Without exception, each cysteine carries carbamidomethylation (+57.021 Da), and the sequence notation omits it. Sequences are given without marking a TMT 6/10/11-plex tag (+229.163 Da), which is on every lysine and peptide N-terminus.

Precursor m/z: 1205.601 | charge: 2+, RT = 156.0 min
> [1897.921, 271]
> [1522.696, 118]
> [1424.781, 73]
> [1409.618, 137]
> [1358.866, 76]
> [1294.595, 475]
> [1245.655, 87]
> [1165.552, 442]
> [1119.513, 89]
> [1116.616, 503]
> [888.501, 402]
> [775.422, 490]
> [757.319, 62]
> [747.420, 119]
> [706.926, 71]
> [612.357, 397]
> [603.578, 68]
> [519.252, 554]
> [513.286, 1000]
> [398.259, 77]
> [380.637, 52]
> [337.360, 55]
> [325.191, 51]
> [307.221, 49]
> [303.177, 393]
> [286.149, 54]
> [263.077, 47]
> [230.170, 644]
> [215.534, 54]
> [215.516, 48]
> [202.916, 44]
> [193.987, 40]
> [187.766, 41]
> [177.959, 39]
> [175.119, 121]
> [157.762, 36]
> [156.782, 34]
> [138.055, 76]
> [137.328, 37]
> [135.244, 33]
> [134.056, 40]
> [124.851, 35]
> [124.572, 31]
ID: PADVYLIDEPSAYLDSEQR 0.99
Chemical formula: C104[13C]4H165N24[15N]O37; Matched intensity: 83%; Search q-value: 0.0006; Taxon: Homo sapiens; Observed mass: 2409.187 Da; Residues whose order the peaks leave open: P1-A2, P10-D15, S16-E17
Assigned peaks: 513.286 b3+, 230.170 cleaved tag, 519.252 y4+, 1116.616 b8+, 775.422 b5+, 1294.595 y11+, 1165.552 y10+, 888.501 b6+, 612.357 b4+, 303.177 y2+, 1897.921 y16+, 1409.618 y12+, 175.119 y1+, 747.420 a5+, 1522.696 y13+, 1245.655 b9+, 398.259 b2+, 286.149 y2-NH3+

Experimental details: The origin of the sample is Homo sapiens. Enzyme: trypsin. Acquisition details: instrument Q Exactive, fragmentation HCD.